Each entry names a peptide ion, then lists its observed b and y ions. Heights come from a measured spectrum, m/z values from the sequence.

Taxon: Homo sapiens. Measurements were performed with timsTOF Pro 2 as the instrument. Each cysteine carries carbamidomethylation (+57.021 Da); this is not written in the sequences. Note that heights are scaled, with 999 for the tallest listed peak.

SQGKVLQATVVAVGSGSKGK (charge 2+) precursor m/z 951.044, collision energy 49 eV
620.336 = 950 [y7]
741.425 = 999 [b7]
790.442 = 268 [y9]
812.462 = 767 [b8]
889.510 = 658 [y10]
988.579 = 767 [y11]
1012.579 = 110 [b10]
1111.647 = 560 [b11]
1160.663 = 719 [y13]
1401.806 = 609 [y15]

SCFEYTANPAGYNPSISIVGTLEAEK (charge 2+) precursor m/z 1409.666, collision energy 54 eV
347.193 = 613 [y3]
395.138 = 957 [b3]
476.235 = 739 [y4]
524.181 = 411 [b4]
589.319 = 504 [y5]
687.244 = 756 [b5]
690.367 = 772 [y6]
747.388 = 705 [y7]
788.292 = 176 [b6]
846.457 = 604 [y8]
859.329 = 512 [b7]
973.372 = 940 [b8]
1046.573 = 999 [y10]
1070.425 = 294 [b9]
1141.462 = 386 [b10]
1343.742 = 285 [y13]
1361.547 = 621 [b12]
1457.785 = 680 [y14]
1475.590 = 428 [b13]

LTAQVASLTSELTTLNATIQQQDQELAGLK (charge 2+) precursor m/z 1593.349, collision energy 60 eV
388.255 = 483 [y4]
671.372 = 999 [b7]
1001.526 = 537 [y9]
1214.663 = 634 [b12]
1257.643 = 440 [y11]
1416.758 = 97 [b14]
1471.775 = 97 [y13]

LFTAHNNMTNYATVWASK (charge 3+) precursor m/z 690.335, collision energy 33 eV
261.160 = 161 [b2]
305.182 = 326 [y3]
342.677 = 183 [b6²⁺]
399.698 = 208 [b7²⁺]
463.243 = 171 [y8²⁺]
465.219 = 193 [b8²⁺]
491.261 = 171 [y4]
515.742 = 286 [b9²⁺]
520.264 = 172 [y9²⁺]
570.303 = 66 [b5]
570.788 = 181 [y10²⁺]
572.764 = 139 [b10²⁺]
590.330 = 260 [y5]
654.296 = 308 [b11²⁺]
684.346 = 152 [b6]
691.377 = 287 [y6]
740.338 = 128 [b13²⁺]
762.414 = 999 [y7]
798.389 = 164 [b7]
854.399 = 137 [y15²⁺]
882.912 = 174 [b15²⁺]
904.923 = 205 [y16²⁺]
918.430 = 210 [b16²⁺]
925.478 = 318 [y8]
929.430 = 226 [b8]
978.457 = 123 [y17²⁺]
1030.477 = 107 [b9]
1039.521 = 406 [y9]
1140.568 = 66 [y10]
1144.520 = 142 [b10]
1499.695 = 90 [y13]

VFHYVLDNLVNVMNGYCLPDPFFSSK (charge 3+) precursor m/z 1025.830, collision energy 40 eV
321.177 = 150 [y3]
384.203 = 304 [b3]
414.200 = 36 [y7²⁺]
462.727 = 383 [y8²⁺]
468.245 = 434 [y4]
494.748 = 422 [b8²⁺]
547.266 = 280 [b4]
551.290 = 351 [b9²⁺]
599.284 = 201 [y10²⁺]
600.824 = 387 [b10²⁺]
615.314 = 201 [y5]
646.335 = 205 [b5]
657.846 = 375 [b11²⁺]
680.816 = 616 [y11²⁺]
707.380 = 754 [b12²⁺]
709.326 = 549 [y12²⁺]
712.366 = 545 [y6]
759.419 = 225 [b6]
772.900 = 549 [b13²⁺]
827.393 = 225 [y7]
829.922 = 351 [b14²⁺]
831.868 = 490 [y14²⁺]
858.432 = 411 [b15²⁺]
874.446 = 411 [b7]
881.402 = 482 [y15²⁺]
924.446 = 999 [y8]
938.424 = 340 [y16²⁺]
939.964 = 375 [b16²⁺]
988.489 = 197 [b8]
1019.979 = 178 [b17²⁺]
1037.530 = 197 [y9]
1076.521 = 458 [b18²⁺]
1101.522 = 122 [y19²⁺]
1101.573 = 336 [b9]
1182.561 = 375 [b20²⁺]
1197.561 = 387 [y10]
1200.641 = 296 [b10]
1304.622 = 288 [b22²⁺]
1314.684 = 304 [b11]
1360.624 = 186 [y11]
1378.156 = 316 [b23²⁺]
1413.753 = 166 [b12]
1417.646 = 166 [y12]
1421.672 = 257 [b24²⁺]
1531.689 = 233 [y13]
1544.793 = 205 [b13]
1662.729 = 166 [y14]

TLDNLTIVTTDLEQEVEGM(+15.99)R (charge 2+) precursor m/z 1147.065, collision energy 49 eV
379.176 = 999 [y3]
508.218 = 767 [y4]
607.287 = 542 [y5]
658.341 = 558 [b6]
736.329 = 403 [y6]
771.425 = 310 [b7]
864.388 = 256 [y7]
993.431 = 426 [y8]
1106.515 = 612 [y9]
1187.615 = 651 [b11]
1322.589 = 170 [y11]
1423.637 = 465 [y12]
1635.789 = 248 [y14]

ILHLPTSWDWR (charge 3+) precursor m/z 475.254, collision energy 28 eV
361.198 = 999 [y2]
364.234 = 572 [b3]
474.222 = 109 [y7²⁺]
476.225 = 157 [y3]
477.318 = 143 [b4]
574.371 = 118 [b5]
655.836 = 160 [y10²⁺]
662.305 = 78 [y4]
675.419 = 194 [b6]
749.337 = 223 [y5]
762.451 = 90 [b7]
850.384 = 97 [y6]
947.437 = 69 [y7]
1060.521 = 95 [y8]

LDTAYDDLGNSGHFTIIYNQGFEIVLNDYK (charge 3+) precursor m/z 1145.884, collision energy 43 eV
330.166 = 838 [b3]
401.203 = 430 [b4]
425.203 = 377 [y3]
564.266 = 753 [b5]
652.330 = 822 [y5]
679.293 = 430 [b6]
720.362 = 776 [y12²⁺]
751.398 = 599 [y6]
801.894 = 569 [y13²⁺]
804.352 = 707 [b15²⁺]
858.436 = 423 [y14²⁺]
860.894 = 423 [b16²⁺]
864.483 = 999 [y7]
907.404 = 446 [b8]
914.978 = 930 [y15²⁺]
917.436 = 492 [b17²⁺]
993.525 = 515 [y8]
1055.990 = 853 [b19²⁺]
1120.019 = 522 [b20²⁺]
1136.076 = 599 [y19²⁺]
1140.594 = 876 [y9]
1148.529 = 761 [b21²⁺]
1179.592 = 807 [y20²⁺]
1197.615 = 469 [y10]
1222.064 = 515 [b22²⁺]
1236.613 = 592 [y21²⁺]
1265.124 = 423 [y22²⁺]
1286.585 = 500 [b23²⁺]
1379.180 = 592 [y24²⁺]
1392.661 = 599 [b25²⁺]
1436.693 = 577 [y25²⁺]
1439.717 = 138 [y12]
1518.225 = 584 [y26²⁺]
1602.780 = 630 [y13]

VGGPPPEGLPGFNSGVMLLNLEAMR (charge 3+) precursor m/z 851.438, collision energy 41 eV
506.239 = 597 [y4]
619.323 = 934 [y5]
733.366 = 869 [y6]
804.425 = 739 [b9]
846.450 = 652 [y7]
874.945 = 750 [y16²⁺]
959.534 = 532 [y8]
1090.575 = 999 [y9]
1189.643 = 934 [y10]
1363.664 = 565 [b15]

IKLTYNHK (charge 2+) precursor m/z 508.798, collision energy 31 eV
355.270 = 398 [b3]
398.215 = 347 [y3]
561.278 = 250 [y4]
662.326 = 449 [y5]
775.410 = 999 [y6]
870.483 = 342 [b7]
903.505 = 310 [y7]

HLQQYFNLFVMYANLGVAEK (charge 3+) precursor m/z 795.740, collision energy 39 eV
347.193 = 375 [y3]
503.282 = 704 [y5]
507.267 = 449 [b4]
522.767 = 999 [b8²⁺]
596.301 = 465 [b9²⁺]
616.366 = 295 [y6]
670.331 = 176 [b5]
671.347 = 573 [y12²⁺]
711.355 = 471 [b11²⁺]
730.409 = 108 [y7]
801.446 = 369 [y8]
817.399 = 517 [b6]
828.406 = 477 [b13²⁺]
885.427 = 420 [b14²⁺]
931.442 = 409 [b7]
941.969 = 426 [b15²⁺]
964.510 = 380 [y9]
970.480 = 193 [b16²⁺]
1044.526 = 227 [b8]
1095.550 = 676 [y10]
1191.595 = 193 [b9]
1194.619 = 238 [y11]
1290.663 = 307 [b10]

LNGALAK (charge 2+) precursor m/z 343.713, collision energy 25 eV
228.134 = 999 [b2]
331.234 = 45 [y3]
356.193 = 487 [b4]
459.293 = 306 [y5]
573.336 = 843 [y6]